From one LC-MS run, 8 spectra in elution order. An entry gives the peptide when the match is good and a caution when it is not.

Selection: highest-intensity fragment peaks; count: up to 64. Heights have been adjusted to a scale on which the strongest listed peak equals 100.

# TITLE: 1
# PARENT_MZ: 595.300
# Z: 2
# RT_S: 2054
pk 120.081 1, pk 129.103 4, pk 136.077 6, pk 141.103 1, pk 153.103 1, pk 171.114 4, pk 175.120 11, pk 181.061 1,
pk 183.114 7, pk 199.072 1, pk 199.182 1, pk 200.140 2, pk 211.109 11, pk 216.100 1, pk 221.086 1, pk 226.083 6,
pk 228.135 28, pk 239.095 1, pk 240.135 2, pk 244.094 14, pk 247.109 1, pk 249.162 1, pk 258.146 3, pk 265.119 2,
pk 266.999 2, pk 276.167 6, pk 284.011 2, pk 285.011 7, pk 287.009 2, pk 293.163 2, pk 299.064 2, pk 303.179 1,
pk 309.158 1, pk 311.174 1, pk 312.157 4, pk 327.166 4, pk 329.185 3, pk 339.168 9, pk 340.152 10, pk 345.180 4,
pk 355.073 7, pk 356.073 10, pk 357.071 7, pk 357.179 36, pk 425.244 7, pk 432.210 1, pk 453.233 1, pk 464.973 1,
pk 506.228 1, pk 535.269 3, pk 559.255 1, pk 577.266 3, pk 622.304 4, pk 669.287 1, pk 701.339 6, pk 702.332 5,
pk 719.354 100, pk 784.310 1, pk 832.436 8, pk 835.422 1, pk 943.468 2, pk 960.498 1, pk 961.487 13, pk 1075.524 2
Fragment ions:
| m/z | ion |
|---|---|
| 175.120 | y1 +R |
| 303.179 | y2 +Q |
| 535.269 | y4 +TM |
| 622.304 | y5 +S |
| 719.354 | y6 +P |
| 832.436 | y7 +L |
| 961.487 | y8 +E |
| 1075.524 | y9 +N |
| 228.135 | b2 +IN |
| 357.179 | b3 +E |
| 701.339 | y6-H2O |
| 702.332 | y6-NH3 |
| 943.468 | y8-H2O |
| 211.109 | b2-NH3 |
| 339.168 | b3-H2O |
| 340.152 | b3-NH3 |
| 453.233 | b4-NH3 |
| 200.140 | a2 |
| 329.185 | a3 |
| 216.100 | int. NE-CO |
| 226.083 | int. NE-H2O |
| 244.094 | int. NE |
Plausible peptides:
1) INELPSTMQR as its M+1 isotope | 90%
Molecular formula: C49H85N15O17S
Monoisotopic mass: 1187.5969 Da
Backbone bonds with an ion: 8 of 9
Organism: Homo sapiens
Stretches of unproven order: T7-M8

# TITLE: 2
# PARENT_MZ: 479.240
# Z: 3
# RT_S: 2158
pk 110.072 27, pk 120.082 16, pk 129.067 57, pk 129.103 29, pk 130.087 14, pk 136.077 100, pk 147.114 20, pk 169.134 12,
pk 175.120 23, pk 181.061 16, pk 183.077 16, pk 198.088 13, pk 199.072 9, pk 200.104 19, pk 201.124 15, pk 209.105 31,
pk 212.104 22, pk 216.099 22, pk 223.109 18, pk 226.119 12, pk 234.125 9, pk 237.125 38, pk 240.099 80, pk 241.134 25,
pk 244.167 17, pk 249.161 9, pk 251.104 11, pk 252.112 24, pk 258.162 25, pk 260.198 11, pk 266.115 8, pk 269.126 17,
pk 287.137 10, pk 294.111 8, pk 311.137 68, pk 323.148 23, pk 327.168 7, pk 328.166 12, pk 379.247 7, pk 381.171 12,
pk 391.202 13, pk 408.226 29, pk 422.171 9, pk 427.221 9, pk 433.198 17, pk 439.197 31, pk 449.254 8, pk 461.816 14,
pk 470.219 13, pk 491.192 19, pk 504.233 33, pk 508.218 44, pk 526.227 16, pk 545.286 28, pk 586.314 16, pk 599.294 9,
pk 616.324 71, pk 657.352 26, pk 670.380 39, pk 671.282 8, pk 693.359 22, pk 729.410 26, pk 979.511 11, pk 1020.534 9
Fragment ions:
| m/z | ion |
|---|---|
| 147.114 | y1 +K |
| 408.226 | y3 +NF |
| 545.286 | y4 +H |
| 616.324 | y5 +A |
| 729.410 | y6 +I |
| 979.511 | y8 +SY |
| 129.103 | y1-H2O |
| 130.087 | y1-NH3 |
| 391.202 | y3-NH3 |
| 599.294 | y5-NH3 |
| 240.099 | b2-H2O |
| 311.137 | b3-H2O |
| 439.197 | b4-H2O |
| 526.227 | b5-H2O |
| 269.126 | int. AQS-H2O |
| 287.137 | int. AQS |
| 323.148 | int. AHN |
| 328.166 | int. QAQ |
| 470.219 | int. AHNF |
| 110.072 | H immonium |
| 120.082 | F immonium |
| 136.077 | Y immonium |
Plausible peptides:
1) [Acetyl]-SQAQSYIAHNFK | 99%
Molecular formula: C64H94N18O20
Monoisotopic mass: 1434.6892 Da
Backbone bonds with an ion: 6 of 11
Organism: Homo sapiens
Stretches of unproven order: S1-Q4, S5-Y6, N10-F11

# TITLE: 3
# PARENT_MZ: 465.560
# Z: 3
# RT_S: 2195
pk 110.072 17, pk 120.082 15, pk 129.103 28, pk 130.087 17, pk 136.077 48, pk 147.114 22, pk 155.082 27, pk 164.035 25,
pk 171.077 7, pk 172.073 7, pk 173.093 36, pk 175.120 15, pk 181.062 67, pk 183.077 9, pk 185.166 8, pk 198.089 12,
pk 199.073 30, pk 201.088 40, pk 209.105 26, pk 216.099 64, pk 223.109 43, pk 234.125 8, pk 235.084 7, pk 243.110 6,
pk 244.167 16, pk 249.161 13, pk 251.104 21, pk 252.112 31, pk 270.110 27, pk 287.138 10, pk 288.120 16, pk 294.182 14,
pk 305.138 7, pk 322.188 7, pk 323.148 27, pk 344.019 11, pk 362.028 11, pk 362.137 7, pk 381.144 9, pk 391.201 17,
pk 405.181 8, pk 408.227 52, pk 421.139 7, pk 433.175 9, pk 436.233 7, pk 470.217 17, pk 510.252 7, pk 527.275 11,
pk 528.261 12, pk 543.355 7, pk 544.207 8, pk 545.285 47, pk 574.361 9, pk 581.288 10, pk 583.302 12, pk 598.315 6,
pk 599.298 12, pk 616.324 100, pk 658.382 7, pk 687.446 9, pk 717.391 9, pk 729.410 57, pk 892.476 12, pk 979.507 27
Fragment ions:
| m/z | ion |
|---|---|
| 147.114 | y1 +K |
| 294.182 | y2 +F |
| 408.227 | y3 +N |
| 545.285 | y4 +H |
| 616.324 | y5 +A |
| 729.410 | y6 +I |
| 892.476 | y7 +Y |
| 979.507 | y8 +S |
| 216.099 | b2 +SQ |
| 287.138 | b3 +A |
| 129.103 | y1-H2O |
| 130.087 | y1-NH3 |
| 391.201 | y3-NH3 |
| 527.275 | y4-H2O |
| 528.261 | y4-NH3 |
| 599.298 | y5-NH3 |
| 581.288 | y10-H2O²⁺ |
| 198.089 | b2-H2O |
| 199.073 | b2-NH3 |
| 270.110 | b3-NH3 |
| 173.093 | int. AQ[Deamidated]-CO |
| 201.088 | int. AQ[Deamidated] |
| 209.105 | int. AH |
| 223.109 | int. SY-CO |
| 251.104 | int. SY |
| 252.112 | int. HN |
| 288.120 | int. AQ[Deamidated]S |
| 322.188 | int. IAH |
| 323.148 | int. AHN |
| 436.233 | int. IAHN |
| 470.217 | int. AHNF |
| 110.072 | H immonium |
| 120.082 | F immonium |
| 136.077 | Y immonium |
Plausible peptides:
1) SQAQ[Deamidated]SYIAHNFK | 70%
2) SQAQSYIAHNFK as its M+1 isotope | 20%
Either deamidation, or the instrument picked a heavier isotope.
Organism: Homo sapiens

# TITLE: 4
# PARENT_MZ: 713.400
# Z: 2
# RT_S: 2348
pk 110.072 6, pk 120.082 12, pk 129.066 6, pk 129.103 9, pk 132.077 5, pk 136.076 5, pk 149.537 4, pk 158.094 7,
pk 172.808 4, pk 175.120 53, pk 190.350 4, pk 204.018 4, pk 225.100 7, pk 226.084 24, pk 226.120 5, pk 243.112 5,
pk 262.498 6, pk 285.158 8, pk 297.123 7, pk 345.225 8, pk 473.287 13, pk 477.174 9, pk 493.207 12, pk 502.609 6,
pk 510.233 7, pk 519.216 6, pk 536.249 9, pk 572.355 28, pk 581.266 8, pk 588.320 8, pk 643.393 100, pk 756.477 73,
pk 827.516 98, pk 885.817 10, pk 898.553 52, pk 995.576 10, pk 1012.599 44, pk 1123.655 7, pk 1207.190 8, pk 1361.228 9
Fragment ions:
| m/z | ion |
|---|---|
| 175.120 | y1 +R |
| 345.225 | y3 +AV |
| 473.287 | y4 +Q |
| 572.355 | y5 +V |
| 643.393 | y6 +A |
| 756.477 | y7 +L |
| 827.516 | y8 +A |
| 898.553 | y9 +A |
| 1012.599 | y10 +N |
| 285.158 | b3 +LGN |
| 158.094 | y1-NH3 |
| 995.576 | y10-NH3 |
| 510.233 | b5-H2O |
| 581.266 | b6-H2O |
Plausible peptides:
1) LGNQ[Deamidated]NAALAVQAVR | 65%
2) LGNQNAALAVQAVR as its M+1 isotope | 25%
3) LGN[Deamidated]QNAALAVQAVR | 5%
Organism: Homo sapiens

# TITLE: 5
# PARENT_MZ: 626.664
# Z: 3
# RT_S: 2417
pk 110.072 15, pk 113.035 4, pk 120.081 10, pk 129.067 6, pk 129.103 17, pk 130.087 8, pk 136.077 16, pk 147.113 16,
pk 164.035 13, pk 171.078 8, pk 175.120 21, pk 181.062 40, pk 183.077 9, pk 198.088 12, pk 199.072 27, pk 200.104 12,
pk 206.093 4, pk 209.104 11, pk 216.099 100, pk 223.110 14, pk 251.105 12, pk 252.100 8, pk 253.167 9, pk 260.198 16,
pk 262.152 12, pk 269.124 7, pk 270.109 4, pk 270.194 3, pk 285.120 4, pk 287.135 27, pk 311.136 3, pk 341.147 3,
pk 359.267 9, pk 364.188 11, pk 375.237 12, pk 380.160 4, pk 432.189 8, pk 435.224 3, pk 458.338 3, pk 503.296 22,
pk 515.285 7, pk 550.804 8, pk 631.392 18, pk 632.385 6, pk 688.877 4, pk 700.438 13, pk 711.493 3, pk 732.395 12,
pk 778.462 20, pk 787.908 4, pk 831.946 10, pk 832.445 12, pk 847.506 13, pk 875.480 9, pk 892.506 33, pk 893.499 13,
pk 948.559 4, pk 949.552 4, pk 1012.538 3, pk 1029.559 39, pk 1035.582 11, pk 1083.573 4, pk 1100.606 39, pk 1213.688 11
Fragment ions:
| m/z | ion |
|---|---|
| 175.120 | y1 +R |
| 262.152 | y2 +S |
| 375.237 | y3 +L |
| 503.296 | y4 +Q |
| 631.392 | y5 +K |
| 778.462 | y6 +F |
| 892.506 | y7 +N |
| 1029.559 | y8 +H |
| 515.285 | y8²⁺ |
| 1100.606 | y9 +A |
| 550.804 | y9²⁺ |
| 1213.688 | y10 +I |
| 688.877 | y11²⁺ +Y |
| 732.395 | y12²⁺ +S |
| 831.946 | y14²⁺ +AQ |
| 216.099 | b2 +SQ |
| 287.135 | b3 +A |
| 875.480 | y7-NH3 |
| 1012.538 | y8-NH3 |
| 1083.573 | y9-NH3 |
| 787.908 | y13-NH3²⁺ |
| 198.088 | b2-H2O |
| 199.072 | b2-NH3 |
| 269.124 | b3-H2O |
| 270.109 | b3-NH3 |
| 200.104 | int. QA |
| 209.104 | int. AH |
| 223.110 | int. SY-CO |
| 251.105 | int. SY |
| 364.188 | int. SYI |
| 435.224 | int. SYIA |
| 110.072 | H immonium |
| 120.081 | F immonium |
| 136.077 | Y immonium |
| 832.445 | y14²⁺ M+1 |
Plausible peptides:
1) SQAQSYIAHNFKQLSR | 99%
Molecular formula: C82H128N26O25
Monoisotopic mass: 1876.9544 Da
Backbone bonds with an ion: 14 of 15
Organism: Homo sapiens
Stretches of unproven order: S1-Q2

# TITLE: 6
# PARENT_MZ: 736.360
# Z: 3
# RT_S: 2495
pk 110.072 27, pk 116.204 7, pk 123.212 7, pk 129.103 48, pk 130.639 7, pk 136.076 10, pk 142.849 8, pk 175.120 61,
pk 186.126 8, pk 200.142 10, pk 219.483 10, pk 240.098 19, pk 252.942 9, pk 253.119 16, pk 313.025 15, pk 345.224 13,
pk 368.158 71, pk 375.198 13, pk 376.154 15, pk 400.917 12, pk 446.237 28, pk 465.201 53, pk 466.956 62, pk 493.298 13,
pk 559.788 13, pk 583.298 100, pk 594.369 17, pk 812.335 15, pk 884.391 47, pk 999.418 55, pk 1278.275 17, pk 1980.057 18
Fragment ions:
| m/z | ion |
|---|---|
| 175.120 | y1 +R |
| 375.198 | y3 +AE |
| 446.237 | y4 +A |
| 583.298 | y5 +H |
| 884.391 | y8 +GED |
| 999.418 | y9 +D |
| 186.126 | b2 +KG |
| 110.072 | H immonium |
Plausible peptides:
1) KGWLSLHTGNLDGEDHAAER as its M+1 isotope | 50%
2) KGWLSLHTGN[Deamidated]LDGEDHAAER | 40%
Either deamidation, or the instrument picked a heavier isotope.
Organism: Homo sapiens

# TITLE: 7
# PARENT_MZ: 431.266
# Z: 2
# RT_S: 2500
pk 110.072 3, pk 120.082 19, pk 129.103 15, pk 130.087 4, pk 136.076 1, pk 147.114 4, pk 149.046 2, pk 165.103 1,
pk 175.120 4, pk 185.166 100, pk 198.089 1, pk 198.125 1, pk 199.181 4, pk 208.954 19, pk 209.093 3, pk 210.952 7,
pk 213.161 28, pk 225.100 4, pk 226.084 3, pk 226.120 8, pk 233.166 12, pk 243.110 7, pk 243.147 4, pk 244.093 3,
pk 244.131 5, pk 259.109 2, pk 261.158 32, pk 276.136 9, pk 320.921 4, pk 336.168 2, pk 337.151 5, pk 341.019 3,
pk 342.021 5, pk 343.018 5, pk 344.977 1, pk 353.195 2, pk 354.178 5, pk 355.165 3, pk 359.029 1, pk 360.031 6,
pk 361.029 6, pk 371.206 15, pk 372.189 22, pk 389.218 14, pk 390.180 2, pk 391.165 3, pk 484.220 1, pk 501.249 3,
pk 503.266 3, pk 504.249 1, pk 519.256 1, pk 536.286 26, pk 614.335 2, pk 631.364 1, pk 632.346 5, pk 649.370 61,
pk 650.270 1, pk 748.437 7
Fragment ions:
| m/z | ion |
|---|---|
| 147.114 | y1 +K |
| 261.158 | y2 +N |
| 389.218 | y3 +Q |
| 536.286 | y4 +F |
| 649.370 | y5 +L |
| 748.437 | y6 +V |
| 213.161 | b2 +LV |
| 129.103 | y1-H2O |
| 130.087 | y1-NH3 |
| 243.147 | y2-H2O |
| 244.131 | y2-NH3 |
| 371.206 | y3-H2O |
| 372.189 | y3-NH3 |
| 519.256 | y4-NH3 |
| 632.346 | y5-NH3 |
| 185.166 | a2 |
| 243.110 | int. QN |
| 276.136 | int. FQ |
| 390.180 | int. FQN |
| 503.266 | int. LFQN |
| 120.082 | F immonium |
Plausible peptides:
1) LVLFQNK | 99%
Molecular formula: C41H68N10O10
Monoisotopic mass: 860.5120 Da
Backbone bonds with an ion: 6 of 6
Organism: Homo sapiens
Stretches of unproven order: none

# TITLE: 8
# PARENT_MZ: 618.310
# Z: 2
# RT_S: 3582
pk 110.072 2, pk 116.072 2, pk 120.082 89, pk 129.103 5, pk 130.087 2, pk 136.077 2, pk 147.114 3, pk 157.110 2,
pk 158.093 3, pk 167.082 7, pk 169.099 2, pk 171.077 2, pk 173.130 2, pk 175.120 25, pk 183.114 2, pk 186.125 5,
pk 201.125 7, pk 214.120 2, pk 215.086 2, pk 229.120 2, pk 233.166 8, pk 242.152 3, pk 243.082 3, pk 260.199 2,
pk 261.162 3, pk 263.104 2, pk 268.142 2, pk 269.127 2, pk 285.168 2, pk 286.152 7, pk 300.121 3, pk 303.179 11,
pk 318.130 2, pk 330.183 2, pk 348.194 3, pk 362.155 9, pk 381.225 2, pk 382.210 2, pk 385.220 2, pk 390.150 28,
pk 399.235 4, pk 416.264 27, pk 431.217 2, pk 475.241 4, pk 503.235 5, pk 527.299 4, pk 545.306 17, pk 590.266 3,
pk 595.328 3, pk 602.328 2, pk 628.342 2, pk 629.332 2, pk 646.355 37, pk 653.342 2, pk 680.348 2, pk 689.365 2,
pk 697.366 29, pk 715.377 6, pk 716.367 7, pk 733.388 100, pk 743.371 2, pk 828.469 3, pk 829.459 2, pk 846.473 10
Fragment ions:
| m/z | ion |
|---|---|
| 175.120 | y1 +R |
| 303.179 | y2 +Q |
| 416.264 | y3 +L |
| 545.306 | y4 +E |
| 646.355 | y5 +T |
| 733.388 | y6 +S |
| 846.473 | y7 +L |
| 243.082 | b2 +[Gln->pyro-Glu]-QM |
| 390.150 | b3 +F |
| 503.235 | b4 +L |
| 590.266 | b5 +S |
| 157.110 | y1-H2O |
| 158.093 | y1-NH3 |
| 285.168 | y2-H2O |
| 286.152 | y2-NH3 |
| 399.235 | y3-NH3 |
| 527.299 | y4-H2O |
| 628.342 | y5-H2O |
| 629.332 | y5-NH3 |
| 715.377 | y6-H2O |
| 716.367 | y6-NH3 |
| 828.469 | y7-H2O |
| 215.086 | a2 |
| 362.155 | a3 |
| 475.241 | a4 |
| 173.130 | int. LS-CO |
| 183.114 | int. LS-H2O |
| 201.125 | int. LS |
| 233.166 | int. FL-CO |
| 242.152 | int. LQ |
| 261.162 | int. FL |
| 300.121 | int. STE-H2O |
| 318.130 | int. STE |
| 330.183 | int. FLS-H2O |
| 348.194 | int. FLS |
| 431.217 | int. LSTE |
| 120.082 | F immonium |
Plausible peptides:
1) [Gln->pyro-Glu]-QMFLSTELQR | 99%
Molecular formula: C54H86N14O17S
Monoisotopic mass: 1234.6016 Da
Backbone bonds with an ion: 8 of 9
Organism: Homo sapiens
Stretches of unproven order: Q1-M2

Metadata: Sample organism: Homo sapiens. Protease for the digest: trypsin. The peptide ions were fragmented by HCD.